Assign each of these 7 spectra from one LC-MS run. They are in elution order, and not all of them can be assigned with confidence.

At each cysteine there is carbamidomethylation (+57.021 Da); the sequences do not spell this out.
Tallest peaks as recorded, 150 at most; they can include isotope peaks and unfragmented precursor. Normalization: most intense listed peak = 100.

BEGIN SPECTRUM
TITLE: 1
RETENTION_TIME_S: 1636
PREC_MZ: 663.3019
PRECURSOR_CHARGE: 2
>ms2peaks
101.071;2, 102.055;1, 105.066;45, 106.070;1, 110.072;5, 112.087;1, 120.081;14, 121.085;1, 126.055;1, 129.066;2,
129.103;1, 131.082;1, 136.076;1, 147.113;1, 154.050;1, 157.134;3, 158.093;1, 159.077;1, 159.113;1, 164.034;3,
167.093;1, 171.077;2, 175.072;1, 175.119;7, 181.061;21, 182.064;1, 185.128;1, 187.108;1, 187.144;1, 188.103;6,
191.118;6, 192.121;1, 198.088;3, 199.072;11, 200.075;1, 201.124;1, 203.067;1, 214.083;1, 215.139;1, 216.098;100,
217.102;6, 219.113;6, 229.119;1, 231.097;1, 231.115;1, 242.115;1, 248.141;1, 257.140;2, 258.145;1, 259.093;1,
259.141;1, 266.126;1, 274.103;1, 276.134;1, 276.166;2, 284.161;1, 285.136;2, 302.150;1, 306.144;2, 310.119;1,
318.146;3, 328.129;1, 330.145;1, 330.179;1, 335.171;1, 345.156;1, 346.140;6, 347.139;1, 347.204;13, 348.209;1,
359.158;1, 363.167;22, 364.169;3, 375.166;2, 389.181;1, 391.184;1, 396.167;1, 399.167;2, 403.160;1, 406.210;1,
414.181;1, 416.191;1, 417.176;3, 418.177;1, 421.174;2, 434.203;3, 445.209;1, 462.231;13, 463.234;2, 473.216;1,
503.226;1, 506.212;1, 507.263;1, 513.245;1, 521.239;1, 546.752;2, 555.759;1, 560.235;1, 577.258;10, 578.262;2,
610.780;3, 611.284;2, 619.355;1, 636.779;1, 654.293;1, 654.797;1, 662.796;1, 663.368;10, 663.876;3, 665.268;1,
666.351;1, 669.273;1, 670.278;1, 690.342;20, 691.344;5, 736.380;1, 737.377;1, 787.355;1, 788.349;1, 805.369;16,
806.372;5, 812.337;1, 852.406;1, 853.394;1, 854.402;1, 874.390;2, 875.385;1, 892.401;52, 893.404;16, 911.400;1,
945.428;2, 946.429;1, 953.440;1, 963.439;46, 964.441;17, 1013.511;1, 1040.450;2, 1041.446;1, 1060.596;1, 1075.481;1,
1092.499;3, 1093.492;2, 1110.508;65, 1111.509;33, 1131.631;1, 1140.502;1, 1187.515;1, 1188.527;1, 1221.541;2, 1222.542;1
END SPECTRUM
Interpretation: no peptide assigned

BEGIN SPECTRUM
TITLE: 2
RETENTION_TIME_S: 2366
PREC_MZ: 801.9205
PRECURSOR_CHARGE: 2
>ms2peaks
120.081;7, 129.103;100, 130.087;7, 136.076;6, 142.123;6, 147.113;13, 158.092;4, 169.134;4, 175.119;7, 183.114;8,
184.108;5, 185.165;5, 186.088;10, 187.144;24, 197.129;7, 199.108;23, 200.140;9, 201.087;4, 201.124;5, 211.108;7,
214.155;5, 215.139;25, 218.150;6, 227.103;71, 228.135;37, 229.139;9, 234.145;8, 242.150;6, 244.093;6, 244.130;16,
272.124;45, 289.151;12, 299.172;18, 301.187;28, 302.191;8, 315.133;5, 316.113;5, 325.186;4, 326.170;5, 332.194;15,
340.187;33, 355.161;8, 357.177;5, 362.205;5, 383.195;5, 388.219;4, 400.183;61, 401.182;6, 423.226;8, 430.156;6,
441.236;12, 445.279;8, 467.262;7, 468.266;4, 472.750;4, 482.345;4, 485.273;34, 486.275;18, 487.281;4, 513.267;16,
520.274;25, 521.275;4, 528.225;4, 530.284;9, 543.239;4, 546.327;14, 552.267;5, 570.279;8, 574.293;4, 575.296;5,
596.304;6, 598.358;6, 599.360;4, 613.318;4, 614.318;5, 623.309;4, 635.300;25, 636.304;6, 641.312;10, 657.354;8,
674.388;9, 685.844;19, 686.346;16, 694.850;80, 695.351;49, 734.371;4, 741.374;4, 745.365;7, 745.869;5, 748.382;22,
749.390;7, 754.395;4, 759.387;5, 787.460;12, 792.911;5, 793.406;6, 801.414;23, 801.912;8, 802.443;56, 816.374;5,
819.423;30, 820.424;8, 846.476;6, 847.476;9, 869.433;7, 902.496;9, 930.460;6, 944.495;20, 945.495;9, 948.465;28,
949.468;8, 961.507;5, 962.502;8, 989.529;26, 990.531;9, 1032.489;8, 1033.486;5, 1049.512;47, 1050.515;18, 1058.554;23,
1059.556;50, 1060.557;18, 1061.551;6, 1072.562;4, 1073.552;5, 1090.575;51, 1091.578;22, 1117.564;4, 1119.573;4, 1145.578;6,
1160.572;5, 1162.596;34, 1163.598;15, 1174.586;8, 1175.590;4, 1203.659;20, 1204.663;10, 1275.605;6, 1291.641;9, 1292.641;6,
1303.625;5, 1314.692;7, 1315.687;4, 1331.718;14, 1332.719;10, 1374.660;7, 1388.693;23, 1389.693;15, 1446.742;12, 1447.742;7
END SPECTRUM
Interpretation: unassigned

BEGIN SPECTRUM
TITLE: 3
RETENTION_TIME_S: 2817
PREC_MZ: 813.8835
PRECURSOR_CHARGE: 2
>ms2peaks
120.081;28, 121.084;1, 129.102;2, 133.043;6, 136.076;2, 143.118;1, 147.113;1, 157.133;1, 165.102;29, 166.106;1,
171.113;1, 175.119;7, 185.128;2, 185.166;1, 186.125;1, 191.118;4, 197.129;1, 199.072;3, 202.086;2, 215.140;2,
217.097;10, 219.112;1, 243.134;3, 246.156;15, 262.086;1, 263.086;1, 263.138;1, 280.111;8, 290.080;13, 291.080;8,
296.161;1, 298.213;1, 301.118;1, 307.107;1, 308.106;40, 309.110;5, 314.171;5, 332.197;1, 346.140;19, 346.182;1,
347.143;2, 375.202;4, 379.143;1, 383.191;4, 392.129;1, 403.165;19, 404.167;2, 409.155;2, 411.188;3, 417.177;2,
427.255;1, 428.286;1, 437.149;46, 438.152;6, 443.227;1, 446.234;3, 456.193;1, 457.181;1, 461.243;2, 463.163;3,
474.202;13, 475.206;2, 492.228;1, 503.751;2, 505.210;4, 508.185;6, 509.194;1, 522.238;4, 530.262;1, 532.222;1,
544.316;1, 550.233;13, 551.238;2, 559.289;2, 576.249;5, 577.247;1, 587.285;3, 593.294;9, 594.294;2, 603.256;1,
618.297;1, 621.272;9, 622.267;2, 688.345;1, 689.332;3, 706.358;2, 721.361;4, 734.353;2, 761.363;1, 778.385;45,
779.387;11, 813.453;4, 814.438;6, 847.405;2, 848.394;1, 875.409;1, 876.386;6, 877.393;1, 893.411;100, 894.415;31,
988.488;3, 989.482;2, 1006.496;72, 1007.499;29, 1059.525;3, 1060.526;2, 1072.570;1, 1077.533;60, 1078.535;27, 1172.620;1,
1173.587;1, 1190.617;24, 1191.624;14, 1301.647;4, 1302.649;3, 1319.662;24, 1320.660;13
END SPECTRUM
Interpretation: not identified

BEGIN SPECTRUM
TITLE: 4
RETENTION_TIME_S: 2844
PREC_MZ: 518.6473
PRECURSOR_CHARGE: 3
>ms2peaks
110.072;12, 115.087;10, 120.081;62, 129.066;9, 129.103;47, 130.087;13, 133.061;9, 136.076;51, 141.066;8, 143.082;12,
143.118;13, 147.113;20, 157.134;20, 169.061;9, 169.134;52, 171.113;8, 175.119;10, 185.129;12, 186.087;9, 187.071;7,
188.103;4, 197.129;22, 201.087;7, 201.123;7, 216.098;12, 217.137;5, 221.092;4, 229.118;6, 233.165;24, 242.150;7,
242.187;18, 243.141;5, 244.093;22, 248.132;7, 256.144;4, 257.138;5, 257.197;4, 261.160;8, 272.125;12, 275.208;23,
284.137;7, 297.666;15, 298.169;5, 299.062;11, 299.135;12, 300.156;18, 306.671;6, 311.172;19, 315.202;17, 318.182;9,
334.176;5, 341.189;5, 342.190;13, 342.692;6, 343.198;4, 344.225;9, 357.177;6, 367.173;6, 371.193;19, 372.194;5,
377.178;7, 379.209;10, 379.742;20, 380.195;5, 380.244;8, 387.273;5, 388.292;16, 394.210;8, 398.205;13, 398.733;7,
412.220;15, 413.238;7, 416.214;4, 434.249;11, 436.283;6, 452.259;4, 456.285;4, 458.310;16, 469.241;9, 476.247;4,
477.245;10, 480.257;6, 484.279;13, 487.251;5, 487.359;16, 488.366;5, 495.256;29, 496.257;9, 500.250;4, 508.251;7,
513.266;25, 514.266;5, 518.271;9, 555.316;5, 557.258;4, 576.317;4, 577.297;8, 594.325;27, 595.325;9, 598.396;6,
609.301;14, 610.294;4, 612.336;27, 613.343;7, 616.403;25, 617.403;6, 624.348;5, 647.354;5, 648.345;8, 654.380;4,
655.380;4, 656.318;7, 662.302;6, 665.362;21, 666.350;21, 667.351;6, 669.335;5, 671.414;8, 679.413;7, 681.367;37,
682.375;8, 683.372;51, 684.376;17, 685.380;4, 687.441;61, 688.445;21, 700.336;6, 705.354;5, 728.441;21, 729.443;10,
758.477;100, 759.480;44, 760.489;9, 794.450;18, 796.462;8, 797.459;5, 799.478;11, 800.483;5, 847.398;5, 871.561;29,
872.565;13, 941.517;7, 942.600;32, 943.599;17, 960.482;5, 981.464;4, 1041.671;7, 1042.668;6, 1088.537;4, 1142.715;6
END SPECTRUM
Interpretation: no confident match

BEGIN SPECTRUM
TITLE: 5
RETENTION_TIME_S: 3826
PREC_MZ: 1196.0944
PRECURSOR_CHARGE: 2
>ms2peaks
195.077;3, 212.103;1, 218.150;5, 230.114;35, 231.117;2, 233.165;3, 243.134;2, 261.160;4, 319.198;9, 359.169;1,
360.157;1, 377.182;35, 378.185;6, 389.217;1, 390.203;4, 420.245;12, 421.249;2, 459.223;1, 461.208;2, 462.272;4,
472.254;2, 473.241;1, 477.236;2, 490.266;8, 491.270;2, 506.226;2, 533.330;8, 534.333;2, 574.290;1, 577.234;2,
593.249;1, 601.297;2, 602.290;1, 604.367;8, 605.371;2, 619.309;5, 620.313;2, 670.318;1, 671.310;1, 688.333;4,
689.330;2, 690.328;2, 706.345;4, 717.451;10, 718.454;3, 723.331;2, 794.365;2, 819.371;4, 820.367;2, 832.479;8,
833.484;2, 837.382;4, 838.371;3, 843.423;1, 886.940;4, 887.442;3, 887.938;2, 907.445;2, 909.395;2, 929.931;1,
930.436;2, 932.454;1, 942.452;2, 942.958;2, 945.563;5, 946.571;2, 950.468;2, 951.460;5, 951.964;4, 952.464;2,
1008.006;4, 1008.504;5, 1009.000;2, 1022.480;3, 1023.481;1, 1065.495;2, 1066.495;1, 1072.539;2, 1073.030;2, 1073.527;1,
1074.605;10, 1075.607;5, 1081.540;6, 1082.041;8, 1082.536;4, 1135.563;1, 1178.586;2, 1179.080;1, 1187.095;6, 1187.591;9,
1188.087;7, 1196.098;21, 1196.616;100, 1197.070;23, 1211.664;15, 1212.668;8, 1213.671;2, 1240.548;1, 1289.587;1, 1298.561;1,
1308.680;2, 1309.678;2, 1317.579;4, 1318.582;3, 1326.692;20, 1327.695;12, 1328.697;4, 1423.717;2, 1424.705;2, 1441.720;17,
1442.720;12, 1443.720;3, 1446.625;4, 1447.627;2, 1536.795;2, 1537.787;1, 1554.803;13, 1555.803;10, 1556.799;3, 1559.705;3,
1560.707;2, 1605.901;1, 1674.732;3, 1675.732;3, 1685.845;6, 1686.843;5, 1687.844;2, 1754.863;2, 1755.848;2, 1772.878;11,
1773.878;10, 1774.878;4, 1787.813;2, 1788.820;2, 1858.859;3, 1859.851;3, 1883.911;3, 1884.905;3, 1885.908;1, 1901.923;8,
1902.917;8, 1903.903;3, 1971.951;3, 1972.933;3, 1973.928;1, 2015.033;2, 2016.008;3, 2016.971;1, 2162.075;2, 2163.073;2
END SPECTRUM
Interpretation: no confident match

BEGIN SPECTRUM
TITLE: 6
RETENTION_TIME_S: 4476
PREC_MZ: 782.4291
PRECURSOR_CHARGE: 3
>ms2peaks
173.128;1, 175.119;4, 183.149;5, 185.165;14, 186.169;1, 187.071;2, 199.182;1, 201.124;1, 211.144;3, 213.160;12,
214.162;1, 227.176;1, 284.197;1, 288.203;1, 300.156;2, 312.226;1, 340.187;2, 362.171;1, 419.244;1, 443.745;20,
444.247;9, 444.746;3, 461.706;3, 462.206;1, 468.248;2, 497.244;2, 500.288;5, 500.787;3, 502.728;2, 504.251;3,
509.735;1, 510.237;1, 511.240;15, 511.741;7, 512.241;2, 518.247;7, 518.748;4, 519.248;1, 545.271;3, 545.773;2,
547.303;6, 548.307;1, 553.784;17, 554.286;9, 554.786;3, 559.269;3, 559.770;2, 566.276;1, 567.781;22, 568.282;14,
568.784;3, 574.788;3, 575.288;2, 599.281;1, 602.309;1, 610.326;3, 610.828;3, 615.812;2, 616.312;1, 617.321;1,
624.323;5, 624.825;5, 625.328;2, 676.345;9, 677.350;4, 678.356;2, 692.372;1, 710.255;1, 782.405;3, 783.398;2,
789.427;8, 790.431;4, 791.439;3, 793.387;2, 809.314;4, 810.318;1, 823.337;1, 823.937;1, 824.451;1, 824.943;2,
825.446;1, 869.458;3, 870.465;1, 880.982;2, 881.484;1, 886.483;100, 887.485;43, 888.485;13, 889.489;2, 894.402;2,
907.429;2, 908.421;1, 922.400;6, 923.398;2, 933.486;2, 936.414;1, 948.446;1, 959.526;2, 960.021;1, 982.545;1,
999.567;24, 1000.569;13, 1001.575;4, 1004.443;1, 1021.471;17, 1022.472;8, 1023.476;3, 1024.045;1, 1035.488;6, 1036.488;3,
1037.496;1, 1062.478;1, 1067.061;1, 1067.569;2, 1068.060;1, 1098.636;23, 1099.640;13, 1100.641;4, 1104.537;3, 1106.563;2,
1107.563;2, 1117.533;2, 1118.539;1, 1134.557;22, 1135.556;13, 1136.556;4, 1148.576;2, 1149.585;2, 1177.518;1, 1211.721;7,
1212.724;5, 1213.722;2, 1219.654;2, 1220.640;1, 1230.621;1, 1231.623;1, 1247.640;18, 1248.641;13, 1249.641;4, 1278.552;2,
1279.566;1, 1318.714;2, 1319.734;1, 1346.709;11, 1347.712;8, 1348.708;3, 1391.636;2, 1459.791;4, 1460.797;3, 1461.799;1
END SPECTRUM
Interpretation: VIVNDHNNNLLVLPLEQMLR via the M+1 peak, fairly confident
Ions assigned:
| m/z | ion |
|---|---|
| 175.119 | y1 |
| 183.149 | internal-LP-CO |
| 185.165 | a2 |
| 186.169 | a2 iso1 |
| 199.182 | internal-LL-CO |
| 211.144 | internal-LP |
| 213.160 | b2 |
| 214.162 | b2 iso1 |
| 227.176 | internal-LL |
| 288.203 | y2 |
| 312.226 | b3 |
| 340.187 | internal-PLE |
| 419.244 | y3 |
| 443.745 | y7^2 |
| 444.247 | y7^2 iso1 |
| 444.746 | y7^2 iso2 |
| 468.248 | internal-PLEQ |
| 500.288 | y8^2 |
| 500.787 | y8^2 iso1 |
| 547.303 | y4 |
| 548.307 | y4 iso1 |
| 599.281 | internal-PLEQM |
| 676.345 | y5 |
| 677.350 | y5 iso1 |
| 678.356 | y17^3 |
| 789.427 | y6 |
| 790.431 | y6 iso1 |
| 791.439 | y6 iso2 |
| 869.458 | y7-NH3 |
| 870.465 | y7-NH3 iso1 |
| 886.483 | y7 |
| 887.485 | y7 iso1 |
| 888.485 | y7 iso2 |
| 889.489 | y7 iso3 |
| 982.545 | y8-NH3 |
| 999.567 | y8 |
| 1000.569 | y8 iso1 |
| 1001.575 | y8 iso2 |
| 1098.636 | y9 |
| 1099.640 | y9 iso1 |
| 1100.641 | y9 iso2 |
| 1211.721 | y10 |
| 1212.724 | y10 iso1 |
| 1213.722 | y10 iso2 |

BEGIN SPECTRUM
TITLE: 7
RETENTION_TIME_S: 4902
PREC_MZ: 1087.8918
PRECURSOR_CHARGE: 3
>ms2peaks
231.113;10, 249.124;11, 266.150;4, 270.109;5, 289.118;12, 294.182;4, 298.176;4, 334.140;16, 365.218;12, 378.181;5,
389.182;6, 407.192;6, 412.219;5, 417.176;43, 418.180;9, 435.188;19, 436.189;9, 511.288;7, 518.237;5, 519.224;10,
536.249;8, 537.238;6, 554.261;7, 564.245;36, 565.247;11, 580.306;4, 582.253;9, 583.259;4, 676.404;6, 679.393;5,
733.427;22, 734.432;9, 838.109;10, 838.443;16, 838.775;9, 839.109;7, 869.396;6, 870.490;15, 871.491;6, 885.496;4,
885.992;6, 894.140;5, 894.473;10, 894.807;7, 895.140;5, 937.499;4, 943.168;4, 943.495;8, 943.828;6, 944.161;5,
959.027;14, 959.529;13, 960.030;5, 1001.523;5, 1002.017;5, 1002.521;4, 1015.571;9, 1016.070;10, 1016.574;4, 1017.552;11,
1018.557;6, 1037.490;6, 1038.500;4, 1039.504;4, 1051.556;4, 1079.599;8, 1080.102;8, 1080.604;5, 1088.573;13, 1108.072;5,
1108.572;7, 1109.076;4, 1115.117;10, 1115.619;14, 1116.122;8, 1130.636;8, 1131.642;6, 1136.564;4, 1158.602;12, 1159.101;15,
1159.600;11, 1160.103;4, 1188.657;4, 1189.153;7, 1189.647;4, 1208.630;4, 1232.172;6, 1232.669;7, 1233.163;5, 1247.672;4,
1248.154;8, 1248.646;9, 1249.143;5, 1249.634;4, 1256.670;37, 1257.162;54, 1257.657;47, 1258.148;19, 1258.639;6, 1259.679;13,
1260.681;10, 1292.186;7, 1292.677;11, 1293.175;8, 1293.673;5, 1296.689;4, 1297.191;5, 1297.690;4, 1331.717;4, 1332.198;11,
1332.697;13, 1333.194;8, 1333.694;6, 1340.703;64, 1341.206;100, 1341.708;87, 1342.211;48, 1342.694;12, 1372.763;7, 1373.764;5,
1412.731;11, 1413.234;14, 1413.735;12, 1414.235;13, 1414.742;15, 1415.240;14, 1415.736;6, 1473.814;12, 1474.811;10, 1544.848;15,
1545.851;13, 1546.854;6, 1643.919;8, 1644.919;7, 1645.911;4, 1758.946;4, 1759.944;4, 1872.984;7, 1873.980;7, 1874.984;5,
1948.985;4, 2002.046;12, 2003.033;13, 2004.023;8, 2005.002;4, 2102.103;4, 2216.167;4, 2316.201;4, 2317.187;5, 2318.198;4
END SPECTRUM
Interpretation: unknown

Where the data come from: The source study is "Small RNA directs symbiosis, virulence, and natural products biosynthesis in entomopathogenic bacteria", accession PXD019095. Organism: Photorhabdus laumondii. Proteolysis: trypsin. Measurements were performed with Q Exactive as the instrument.